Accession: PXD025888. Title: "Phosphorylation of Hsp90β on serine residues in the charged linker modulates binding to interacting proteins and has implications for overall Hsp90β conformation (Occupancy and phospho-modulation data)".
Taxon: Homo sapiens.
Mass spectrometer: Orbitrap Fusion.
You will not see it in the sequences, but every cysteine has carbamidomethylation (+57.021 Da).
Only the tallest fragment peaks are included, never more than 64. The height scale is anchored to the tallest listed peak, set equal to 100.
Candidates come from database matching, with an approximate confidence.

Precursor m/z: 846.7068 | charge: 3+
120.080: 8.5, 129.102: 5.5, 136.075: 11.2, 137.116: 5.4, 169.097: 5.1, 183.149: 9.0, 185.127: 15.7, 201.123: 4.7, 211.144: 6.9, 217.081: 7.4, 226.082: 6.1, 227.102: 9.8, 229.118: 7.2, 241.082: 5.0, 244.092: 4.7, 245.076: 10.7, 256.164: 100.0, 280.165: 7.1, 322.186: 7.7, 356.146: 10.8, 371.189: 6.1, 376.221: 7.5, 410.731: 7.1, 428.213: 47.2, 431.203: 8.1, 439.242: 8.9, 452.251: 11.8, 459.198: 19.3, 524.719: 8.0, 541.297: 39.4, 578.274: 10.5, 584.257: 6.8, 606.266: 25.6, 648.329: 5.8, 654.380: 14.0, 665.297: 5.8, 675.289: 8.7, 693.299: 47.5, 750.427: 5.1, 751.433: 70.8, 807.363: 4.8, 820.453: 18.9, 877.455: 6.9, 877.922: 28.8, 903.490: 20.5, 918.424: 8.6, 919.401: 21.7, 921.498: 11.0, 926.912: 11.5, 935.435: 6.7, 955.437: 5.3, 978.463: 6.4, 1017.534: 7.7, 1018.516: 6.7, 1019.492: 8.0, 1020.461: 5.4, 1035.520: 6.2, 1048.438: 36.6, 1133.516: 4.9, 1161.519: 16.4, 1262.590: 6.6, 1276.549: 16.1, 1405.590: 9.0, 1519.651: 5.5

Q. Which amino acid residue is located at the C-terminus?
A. It is arginine (R).

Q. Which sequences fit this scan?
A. ASYHFSPEELDENTS[Phospho]PLLGDAR[Label:13C(6)15N(4)] (secure, 99%)

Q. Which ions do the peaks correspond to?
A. y1 at 185.127 | y2 at 256.164 | y3 at 371.189 | y4 at 428.213 | y5 at 541.297 | y6 at 654.380 | y7 at 751.433 | y7++ at 376.221 | y8 at 918.424 | y10 at 1133.516 | b4 at 459.198 | b5 at 606.266 | b6 at 693.299 | b8 at 919.401 | b9 at 1048.438 | b9++ at 524.719 | b10 at 1161.519 | b11 at 1276.549 | b12 at 1405.590 | y8-H3PO4 at 820.453 | y8-H3PO4++ at 410.731 | y9-H3PO4 at 921.498 | b6-H2O at 675.289 | a4 at 431.203 | a5 at 578.274 | a6 at 665.297 | int PL-CO at 183.149 | int LD-CO at 201.123 | int PL at 211.144 | int DE-CO at 217.081 | int EN-H2O at 226.082 | int PE at 227.102 | int LD at 229.118 | int EN at 244.092 | int DE at 245.076 | int PEE at 356.146 | int PEELD at 584.257 | Imm-F at 120.080 | Imm-Y at 136.075

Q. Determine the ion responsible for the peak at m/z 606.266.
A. Peak at m/z 606.266, assigned b5: the first 5 residues (ASYHF), charge 1+.

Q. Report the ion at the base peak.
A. Ion: y2. m/z: 256.164. Corresponds to the last 2 residues (AR), charge 1+.